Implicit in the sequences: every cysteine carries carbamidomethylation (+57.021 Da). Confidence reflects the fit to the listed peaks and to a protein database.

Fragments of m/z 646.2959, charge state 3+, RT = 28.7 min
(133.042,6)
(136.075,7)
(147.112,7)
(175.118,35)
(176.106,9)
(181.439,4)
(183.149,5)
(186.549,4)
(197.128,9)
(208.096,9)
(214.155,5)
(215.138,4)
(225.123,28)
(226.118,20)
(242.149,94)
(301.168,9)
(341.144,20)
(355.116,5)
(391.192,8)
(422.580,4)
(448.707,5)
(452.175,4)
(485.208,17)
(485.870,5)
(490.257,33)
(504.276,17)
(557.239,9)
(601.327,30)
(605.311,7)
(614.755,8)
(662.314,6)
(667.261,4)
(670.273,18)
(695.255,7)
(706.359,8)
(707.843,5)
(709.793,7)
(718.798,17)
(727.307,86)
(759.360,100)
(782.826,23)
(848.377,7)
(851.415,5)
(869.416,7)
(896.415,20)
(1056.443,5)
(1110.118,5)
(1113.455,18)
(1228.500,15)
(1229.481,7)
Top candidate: LQIEPQDGCHPGDSVER, 99%
Elemental formula: C79H125N25O30S
Monoisotopic mass: 1935.8745 Da
Taxon: Homo sapiens
Peak assignments: 133.042 (immonium C(cam)), 175.118 (y1), 214.155 (a2), 225.123 (b2-NH3), 226.118 (int. PQ), 242.149 (b2), 341.144 (int. PQD), 355.116 (int. GCH), 448.707 (y8(2+)), 490.257 (y4), 557.239 (y10(2+)), 614.755 (y11(2+)), 662.314 (y6), 670.273 (y12-NH3(2+)), 695.255 (int. PQDGCH), 718.798 (y13-NH3(2+)), 727.307 (y13(2+)), 759.360 (y7), 782.826 (y14-H2O(2+)), 848.377 (y15(2+)), 896.415 (y8), 1056.443 (y9), 1113.455 (y10), 1228.500 (y11)

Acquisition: The specimen is from Homo sapiens. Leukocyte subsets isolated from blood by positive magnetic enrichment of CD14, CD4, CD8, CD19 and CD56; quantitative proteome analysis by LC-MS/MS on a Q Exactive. Conditions of this sample: clinical group: rheumatoid arthritis; material: CD14+ monocytes; treatment: tocilizumab; time: 4 months; method: LC-MS/MS Q Exactive. Precursors were fragmented using HCD.